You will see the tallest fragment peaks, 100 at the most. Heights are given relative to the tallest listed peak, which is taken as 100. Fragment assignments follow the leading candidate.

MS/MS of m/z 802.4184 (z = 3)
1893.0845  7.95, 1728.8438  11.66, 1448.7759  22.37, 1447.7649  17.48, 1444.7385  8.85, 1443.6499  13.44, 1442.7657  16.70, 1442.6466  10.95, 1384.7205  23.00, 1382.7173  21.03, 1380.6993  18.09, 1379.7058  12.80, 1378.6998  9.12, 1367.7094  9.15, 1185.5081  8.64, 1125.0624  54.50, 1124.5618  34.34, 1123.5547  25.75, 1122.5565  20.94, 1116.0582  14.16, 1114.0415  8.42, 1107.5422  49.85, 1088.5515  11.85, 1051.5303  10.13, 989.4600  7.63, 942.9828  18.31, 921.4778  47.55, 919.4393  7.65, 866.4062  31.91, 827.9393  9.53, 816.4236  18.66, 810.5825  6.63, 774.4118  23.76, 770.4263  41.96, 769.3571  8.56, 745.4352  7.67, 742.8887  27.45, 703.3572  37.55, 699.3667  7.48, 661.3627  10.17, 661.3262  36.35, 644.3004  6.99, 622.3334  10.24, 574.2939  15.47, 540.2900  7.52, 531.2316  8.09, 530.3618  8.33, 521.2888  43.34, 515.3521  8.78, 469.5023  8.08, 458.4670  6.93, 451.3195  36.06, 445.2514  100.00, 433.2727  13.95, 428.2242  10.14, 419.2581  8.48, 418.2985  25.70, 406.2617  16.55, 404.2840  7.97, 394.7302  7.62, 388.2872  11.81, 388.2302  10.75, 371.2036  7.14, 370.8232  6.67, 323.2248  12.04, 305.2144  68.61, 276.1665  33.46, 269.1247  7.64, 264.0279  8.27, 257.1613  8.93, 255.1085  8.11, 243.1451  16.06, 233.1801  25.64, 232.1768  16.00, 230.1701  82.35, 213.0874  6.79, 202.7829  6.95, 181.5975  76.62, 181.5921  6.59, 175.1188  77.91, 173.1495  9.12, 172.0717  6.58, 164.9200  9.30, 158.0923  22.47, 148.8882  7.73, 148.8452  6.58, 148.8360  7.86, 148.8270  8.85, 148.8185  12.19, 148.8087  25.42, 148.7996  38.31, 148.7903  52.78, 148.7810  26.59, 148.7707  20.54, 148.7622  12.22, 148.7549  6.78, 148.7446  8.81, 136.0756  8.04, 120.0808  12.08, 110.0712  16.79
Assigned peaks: immonium F 120.0808; y1-NH3 158.0923; internal GGG 172.0717; y1 175.1188; y2-NH3 257.1613; whole tag 305.2144; y4-NH3 371.2036; y4 388.2302; b1 406.2617; y5-NH3 428.2242; y5 445.2514; b2 521.2888; y6 574.2939; b3 622.3334; y7-NH3 644.3004; y7 661.3262; b8^2 742.8887; y12^2 770.4263; y8 774.4118; b9^2 816.4236; y13^2 827.9393; b5 866.4062; y9 921.4778; y15^2 942.9828; y11 1107.5422
Top candidate: (tmtpro)-TDTEDK(tmtpro)GEFLSEGGGVR 0.99
Modified residues: a TMTpro tag on the N-terminus and a TMTpro tag on K6; Formula: C90[13C]14H167N23[15N]4O37; Calculated monoisotopic mass: 2404.2367 Da; Precursor mass error: -1.4 ppm; Backbone bonds with an ion: 13 of 16; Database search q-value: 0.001; Protein's organism: Mus musculus; Cleavage: one end was not made by the enzyme; Order not shown by the fragments: G7-E8, G14-V16

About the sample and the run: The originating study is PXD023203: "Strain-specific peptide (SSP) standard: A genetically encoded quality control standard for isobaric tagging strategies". The sample was prepared from Mus musculus. A TMTpro 16-plex reference sample built from liver proteomes of eight genetically divergent mouse strains serves as a standard to measure reporter-ion interference, using peptides carrying strain-specific missense variants. The same mixed standard was injected in triplicate with three acquisition methods (high-resolution MS2, SPS-MS3, real-time-search MS3), each with and without FAIMS ion mobility. enzyme=trypsin. The peptide ions were fragmented by HCD; the mass spectrometer was Orbitrap Eclipse.